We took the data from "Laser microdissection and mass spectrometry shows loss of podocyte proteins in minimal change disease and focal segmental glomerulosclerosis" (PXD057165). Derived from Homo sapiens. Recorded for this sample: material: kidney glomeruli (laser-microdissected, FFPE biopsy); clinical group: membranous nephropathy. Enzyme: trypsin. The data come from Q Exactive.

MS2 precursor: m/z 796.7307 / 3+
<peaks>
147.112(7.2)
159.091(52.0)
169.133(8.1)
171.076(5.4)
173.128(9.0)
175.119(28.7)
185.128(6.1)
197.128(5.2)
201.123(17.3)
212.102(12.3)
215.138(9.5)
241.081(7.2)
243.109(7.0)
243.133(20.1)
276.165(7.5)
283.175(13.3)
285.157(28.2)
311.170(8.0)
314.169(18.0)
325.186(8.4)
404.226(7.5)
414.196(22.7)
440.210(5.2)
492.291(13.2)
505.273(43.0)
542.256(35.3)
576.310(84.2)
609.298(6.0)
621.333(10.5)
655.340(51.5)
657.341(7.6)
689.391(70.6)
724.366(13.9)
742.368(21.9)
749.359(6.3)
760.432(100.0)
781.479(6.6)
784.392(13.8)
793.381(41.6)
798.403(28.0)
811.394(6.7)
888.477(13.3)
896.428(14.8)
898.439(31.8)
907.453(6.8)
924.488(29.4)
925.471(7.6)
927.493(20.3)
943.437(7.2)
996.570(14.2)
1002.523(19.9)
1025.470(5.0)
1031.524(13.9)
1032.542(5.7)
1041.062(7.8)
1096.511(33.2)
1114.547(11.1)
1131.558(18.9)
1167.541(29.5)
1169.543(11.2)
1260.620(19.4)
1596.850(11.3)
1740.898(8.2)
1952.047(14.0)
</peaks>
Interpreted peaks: 760.432 = y7; 576.310 = y5; 689.391 = y6; 159.091 = immonium W; 655.340 = b5; 505.273 = y4; 542.256 = b4; 924.488 = b8-H2O; 175.119 = y1; 285.157 = b2; 414.196 = b3; 742.368 = b6; 1002.523 = y9; 1260.620 = y11; 1131.558 = y10; 201.123 = LS internal; 724.366 = b6-H2O; 888.477 = y8; 1114.547 = y10-NH3; 173.128 = LS-CO internal; 925.471 = b8-NH3; 276.165 = y2; 404.226 = y3; 243.109 = NQ internal; 811.394 = b7-H2O; 185.128 = AL internal
Best hit: [Carbamidomethyl]-VQEQLSSLWEENQALATQTR
Assignment confidence: 75%
Could also be: -